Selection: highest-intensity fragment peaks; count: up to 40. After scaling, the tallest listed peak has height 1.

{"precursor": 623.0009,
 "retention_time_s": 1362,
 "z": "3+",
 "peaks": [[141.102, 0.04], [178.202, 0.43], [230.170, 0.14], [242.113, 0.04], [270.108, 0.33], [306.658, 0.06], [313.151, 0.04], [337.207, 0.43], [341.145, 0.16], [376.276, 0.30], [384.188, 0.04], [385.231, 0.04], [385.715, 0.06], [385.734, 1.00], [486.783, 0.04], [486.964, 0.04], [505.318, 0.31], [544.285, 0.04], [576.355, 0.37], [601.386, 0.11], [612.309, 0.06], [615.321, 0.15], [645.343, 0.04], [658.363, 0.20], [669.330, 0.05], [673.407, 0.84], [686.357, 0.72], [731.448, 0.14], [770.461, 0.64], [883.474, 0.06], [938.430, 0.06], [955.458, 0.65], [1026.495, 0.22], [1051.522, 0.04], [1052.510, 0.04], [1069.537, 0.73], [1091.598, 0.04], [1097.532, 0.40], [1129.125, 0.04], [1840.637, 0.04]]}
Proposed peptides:
1. RQSATAAPGDAAPPAEK(tmt), probability 99%
Elemental formula: C76[13C]4H132N23[15N]O27; Calculated mass: 1865.9798 Da; Error: +0.6 ppm; Intensity explained: 84%; Bond coverage: 10 of 16; Source protein: Serine/threonine-protein phosphatase 1 regulatory subunit 10 (Ppp1r10, Q80W00); Taxon: Mus musculus; Residues whose order the peaks leave open: R1-T5, P8-D10
Interpreted peaks: 385.734 (y5++), 673.407 (y4+), 1069.537 (a12+), 686.357 (b7+), 955.458 (b10+), 770.461 (y5+), 337.207 (y4++), 1097.532 (b12+), 576.355 (y3+), 270.108 (int PGD), 505.318 (y2+), 376.276 (y1+), 1026.495 (b11+), 658.363 (a7+), 341.145 (int APGD), 615.321 (b6+), 230.170 (tag ion), 938.430 (b10-NH3+), 669.330 (b7-NH3+), 544.285 (b5+)

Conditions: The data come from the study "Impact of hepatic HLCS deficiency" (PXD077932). The sample material stems from Mus musculus. Conditions of this sample: run type: fraction series; material: liver; genotype: Hlcs floxed; time: 24 h fasted; tmt mix: eGFP-injected control and iCre-injected Hlcs liver knockout; fraction: 17. The protease here was trypsin. MS instrument: Orbitrap Fusion Lumos | fragmentation: HCD.